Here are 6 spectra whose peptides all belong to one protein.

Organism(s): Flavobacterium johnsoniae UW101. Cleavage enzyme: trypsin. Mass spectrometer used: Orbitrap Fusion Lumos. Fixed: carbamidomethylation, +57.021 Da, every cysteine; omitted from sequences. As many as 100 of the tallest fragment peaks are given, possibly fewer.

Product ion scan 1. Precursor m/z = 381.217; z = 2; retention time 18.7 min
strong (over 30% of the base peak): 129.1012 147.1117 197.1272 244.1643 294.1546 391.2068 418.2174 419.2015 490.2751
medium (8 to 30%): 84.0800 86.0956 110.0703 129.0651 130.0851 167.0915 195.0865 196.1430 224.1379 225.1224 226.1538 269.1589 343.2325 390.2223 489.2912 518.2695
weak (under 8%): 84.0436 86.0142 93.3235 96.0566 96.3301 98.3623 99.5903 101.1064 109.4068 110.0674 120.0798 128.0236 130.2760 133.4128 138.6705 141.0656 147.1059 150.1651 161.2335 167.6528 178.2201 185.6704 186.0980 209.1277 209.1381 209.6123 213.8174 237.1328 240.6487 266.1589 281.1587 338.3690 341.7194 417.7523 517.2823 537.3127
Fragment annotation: [(84.04, "a1"), (84.08, "K-NH3 immonium"), (86.10, "L/I immonium"), (101.11, "K immonium"), (110.07, "H immonium"), (129.10, "y1-H2O"), (130.09, "y1-NH3"), (147.11, "y1"), (167.09, "GH-CO internal"), (195.09, "GH internal"), (197.13, "a2"), (209.14, "HV-CO internal"), (225.12, "b2"), (226.15, "y2-H2O"), (237.13, "HV internal"), (240.65, "y4++"), (244.16, "y2"), (269.16, "y5++"), (294.15, "GHV internal"), (343.23, "y3"), (391.21, "a4"), (419.20, "b4"), (490.28, "a5"), (518.27, "b5"), (537.31, "y5")]
Match: (-17.03)-QIGHVPK, confident, 99%

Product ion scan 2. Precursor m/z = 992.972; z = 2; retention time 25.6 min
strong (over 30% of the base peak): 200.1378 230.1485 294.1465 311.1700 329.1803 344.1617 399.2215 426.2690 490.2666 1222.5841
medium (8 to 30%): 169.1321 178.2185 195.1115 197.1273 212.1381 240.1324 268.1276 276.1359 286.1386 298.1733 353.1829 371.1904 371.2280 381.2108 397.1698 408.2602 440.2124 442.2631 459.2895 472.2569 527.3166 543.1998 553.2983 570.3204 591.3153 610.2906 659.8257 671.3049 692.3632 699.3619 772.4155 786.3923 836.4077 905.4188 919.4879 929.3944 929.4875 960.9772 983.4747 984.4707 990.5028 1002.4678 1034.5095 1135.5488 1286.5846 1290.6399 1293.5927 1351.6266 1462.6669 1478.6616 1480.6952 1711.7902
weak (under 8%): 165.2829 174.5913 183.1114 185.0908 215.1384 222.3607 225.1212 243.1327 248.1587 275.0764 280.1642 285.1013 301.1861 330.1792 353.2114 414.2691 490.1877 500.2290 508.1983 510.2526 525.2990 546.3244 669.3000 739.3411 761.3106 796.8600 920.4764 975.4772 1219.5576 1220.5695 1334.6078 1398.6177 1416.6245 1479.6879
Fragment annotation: [(183.11, "b2-NH3"), (200.14, "b2"), (230.15, "y2-CH4SO"), (276.14, "y2-H2O"), (280.16, "TPV-H2O internal"), (294.15, "y2"), (298.17, "TPV internal"), (301.19, "a3"), (311.17, "b3-H2O"), (329.18, "b3"), (344.16, "PVM(+15.99) internal"), (371.19, "ELQ internal"), (371.23, "KEL internal"), (399.22, "TTPV internal"), (414.27, "a4"), (426.27, "y4-CH4SO"), (442.26, "b4"), (472.26, "y4-H2O"), (490.27, "y4"), (500.23, "ELQE internal"), (527.32, "y5-CH4SO"), (553.30, "b5-NH3"), (570.32, "b5"), (591.32, "y5"), (692.36, "y6"), (699.36, "b6"), (739.34, "b14-H2O++"), (772.42, "y8-CH4SO"), (786.39, "b7"), (836.41, "y8"), (919.49, "y9-CH4SO"), (960.98, "precursor-CH4SO++"), (983.47, "y9"), (1002.47, "b9"), (1034.51, "y10-CH4SO"), (1135.55, "y11-CH4SO"), (1222.58, "y12-CH4SO"), (1286.58, "y12"), (1293.59, "b12"), (1351.63, "y13-CH4SO"), (1478.66, "b14-NH3"), (1479.69, "y14-CH4SO"), (1480.70, "y14-CH4SO isotope")]
Match: AKELQESTDFGSTTPVM(+15.99)K, confident, 99%

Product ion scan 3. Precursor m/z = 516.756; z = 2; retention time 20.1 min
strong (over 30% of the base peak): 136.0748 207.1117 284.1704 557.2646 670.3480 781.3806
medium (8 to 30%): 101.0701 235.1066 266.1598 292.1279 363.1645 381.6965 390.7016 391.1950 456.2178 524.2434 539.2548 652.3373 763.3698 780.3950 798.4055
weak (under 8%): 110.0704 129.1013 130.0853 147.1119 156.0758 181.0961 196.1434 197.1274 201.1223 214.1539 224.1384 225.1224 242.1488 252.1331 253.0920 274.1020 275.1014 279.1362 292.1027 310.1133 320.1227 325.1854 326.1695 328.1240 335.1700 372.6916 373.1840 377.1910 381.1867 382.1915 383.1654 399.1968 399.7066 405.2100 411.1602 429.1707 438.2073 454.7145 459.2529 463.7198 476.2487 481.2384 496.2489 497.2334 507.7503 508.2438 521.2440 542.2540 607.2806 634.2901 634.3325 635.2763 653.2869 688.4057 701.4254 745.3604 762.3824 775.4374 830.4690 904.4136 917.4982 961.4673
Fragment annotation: [(101.07, "Q immonium"), (110.07, "H immonium"), (129.10, "y1-H2O"), (130.09, "y1-NH3"), (136.07, "Y immonium"), (147.11, "y1"), (207.11, "a2"), (214.15, "QL-CO internal"), (235.11, "b2"), (242.15, "QL internal"), (253.09, "DH internal"), (266.16, "y2-H2O"), (274.10, "TGD internal"), (279.14, "y5++"), (284.17, "y2"), (292.13, "YQ internal"), (310.11, "GDH internal"), (335.17, "a3"), (363.16, "b3"), (381.19, "y3-H2O"), (390.70, "y7-H2O++"), (391.20, "y7-NH3++"), (399.20, "y3"), (399.71, "y7++"), (405.21, "YQL internal"), (411.16, "TGDH internal"), (438.21, "y4-H2O"), (456.22, "y4"), (476.25, "b4"), (481.24, "y8++"), (507.75, "precursor-H2O++"), (508.24, "precursor-NH3++"), (539.25, "y5-H2O"), (557.26, "y5"), (652.34, "y6-H2O"), (670.35, "y6"), (780.40, "y7-H2O"), (781.38, "y7-NH3"), (798.41, "y7"), (961.47, "y8")]
Match: AYQLTGDHK, confident, 99%

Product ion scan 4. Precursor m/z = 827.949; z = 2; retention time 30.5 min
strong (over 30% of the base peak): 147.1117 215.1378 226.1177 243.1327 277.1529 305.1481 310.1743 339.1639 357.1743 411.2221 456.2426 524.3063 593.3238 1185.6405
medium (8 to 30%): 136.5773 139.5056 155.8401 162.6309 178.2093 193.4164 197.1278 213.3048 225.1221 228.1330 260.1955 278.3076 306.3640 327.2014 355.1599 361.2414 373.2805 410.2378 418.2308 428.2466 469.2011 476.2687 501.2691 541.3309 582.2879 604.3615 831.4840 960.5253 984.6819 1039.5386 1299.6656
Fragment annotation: [(147.11, "y1"), (215.14, "a2"), (225.12, "b2-H2O"), (243.13, "b2"), (260.20, "y2"), (339.16, "ENI-H2O internal"), (355.16, "PQE internal"), (357.17, "ENI internal"), (361.24, "y3"), (469.20, "NPQE internal"), (476.27, "y4"), (582.29, "PQENI internal"), (593.32, "y10++"), (604.36, "y5"), (831.48, "y7"), (960.53, "y8"), (1185.64, "y10"), (1299.67, "y11")]
Match: ELINPQENIKDTLK, confident, 99%

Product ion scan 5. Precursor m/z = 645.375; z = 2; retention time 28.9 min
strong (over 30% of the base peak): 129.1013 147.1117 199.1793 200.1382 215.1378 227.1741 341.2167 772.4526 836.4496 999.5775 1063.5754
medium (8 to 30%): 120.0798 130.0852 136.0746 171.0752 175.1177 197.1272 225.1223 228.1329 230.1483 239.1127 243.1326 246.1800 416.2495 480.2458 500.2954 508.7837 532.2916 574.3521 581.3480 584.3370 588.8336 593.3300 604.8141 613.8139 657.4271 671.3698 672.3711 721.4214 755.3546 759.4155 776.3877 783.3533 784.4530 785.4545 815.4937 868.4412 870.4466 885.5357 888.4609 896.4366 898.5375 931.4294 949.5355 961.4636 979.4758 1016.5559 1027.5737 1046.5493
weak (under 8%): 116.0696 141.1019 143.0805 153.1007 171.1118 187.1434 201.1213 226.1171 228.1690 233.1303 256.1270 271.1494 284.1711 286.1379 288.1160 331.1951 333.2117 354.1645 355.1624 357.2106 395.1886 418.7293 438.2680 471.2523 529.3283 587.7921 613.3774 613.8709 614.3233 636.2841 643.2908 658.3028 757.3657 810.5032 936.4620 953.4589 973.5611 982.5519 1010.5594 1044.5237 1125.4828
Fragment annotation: [(129.10, "y1-H2O"), (130.09, "y1-NH3"), (147.11, "y1"), (199.18, "a2"), (227.17, "b2"), (228.17, "y2-H2O"), (246.18, "y2"), (333.21, "y3"), (341.22, "b3"), (357.21, "IDK internal"), (416.25, "y4-CH4SO"), (418.73, "y7++"), (471.25, "NIDK internal"), (480.25, "y4"), (500.30, "y9-CH4SO++"), (529.33, "y5-CH4SO"), (532.29, "y9++"), (588.83, "y10++"), (593.33, "y5"), (613.38, "precursor-CH4SO++"), (657.43, "y6-CH4SO"), (721.42, "y6"), (772.45, "y7-CH4SO"), (810.50, "b7"), (836.45, "y7"), (885.54, "y8-CH4SO"), (949.54, "y8"), (999.58, "y9-CH4SO"), (1046.55, "y9-NH3"), (1063.58, "y9")]
Match: LINIDKIM(+15.99)SVK, confident, 99%

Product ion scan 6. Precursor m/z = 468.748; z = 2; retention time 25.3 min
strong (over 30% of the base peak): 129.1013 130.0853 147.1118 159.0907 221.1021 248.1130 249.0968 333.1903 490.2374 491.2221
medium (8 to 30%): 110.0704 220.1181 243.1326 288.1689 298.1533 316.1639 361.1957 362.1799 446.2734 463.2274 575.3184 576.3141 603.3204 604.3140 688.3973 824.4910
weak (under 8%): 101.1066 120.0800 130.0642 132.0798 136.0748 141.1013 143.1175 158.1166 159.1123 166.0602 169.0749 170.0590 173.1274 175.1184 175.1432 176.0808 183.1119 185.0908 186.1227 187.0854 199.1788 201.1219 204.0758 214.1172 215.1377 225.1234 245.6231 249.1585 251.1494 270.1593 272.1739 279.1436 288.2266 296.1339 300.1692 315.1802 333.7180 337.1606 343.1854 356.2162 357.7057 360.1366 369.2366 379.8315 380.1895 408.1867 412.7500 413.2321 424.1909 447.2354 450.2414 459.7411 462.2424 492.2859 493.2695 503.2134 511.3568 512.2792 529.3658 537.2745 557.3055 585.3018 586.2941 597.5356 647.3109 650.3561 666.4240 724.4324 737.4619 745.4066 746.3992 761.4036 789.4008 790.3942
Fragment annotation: [(101.11, "K immonium"), (110.07, "H immonium"), (129.10, "y1-H2O"), (130.09, "y1-NH3"), (147.11, "y1"), (159.09, "W immonium"), (215.14, "IE-CO internal"), (221.10, "a2"), (225.12, "IE-H2O internal"), (243.13, "IE internal"), (249.10, "b2"), (251.15, "HI internal"), (272.17, "IW-CO internal"), (300.17, "IW internal"), (315.18, "y2-H2O"), (316.16, "y2-NH3"), (333.19, "y2"), (356.22, "IEI internal"), (362.18, "b3"), (380.19, "HIE internal"), (413.23, "y6++"), (446.27, "y3"), (459.74, "precursor-H2O++"), (463.23, "a4"), (491.22, "b4"), (557.31, "y4-H2O"), (575.32, "y4"), (586.29, "b5-H2O"), (688.40, "y5")]
Match: (-17.03)-QHIEIWK, confident, 99%

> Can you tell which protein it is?
Chromosome segregation protein (Fjoh_2587, A5FGQ3).

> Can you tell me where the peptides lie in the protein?
LINIDKIMSVK (102-112), ELINPQENIKDTLK (196-209), AKELQESTDFGSTTPVMK (432-449), QIGHVPK (457-463), AYQLTGDHK (511-519), QHIEIWK (527-533).

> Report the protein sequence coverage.
Sequence coverage is 10% (66 of 659 residues).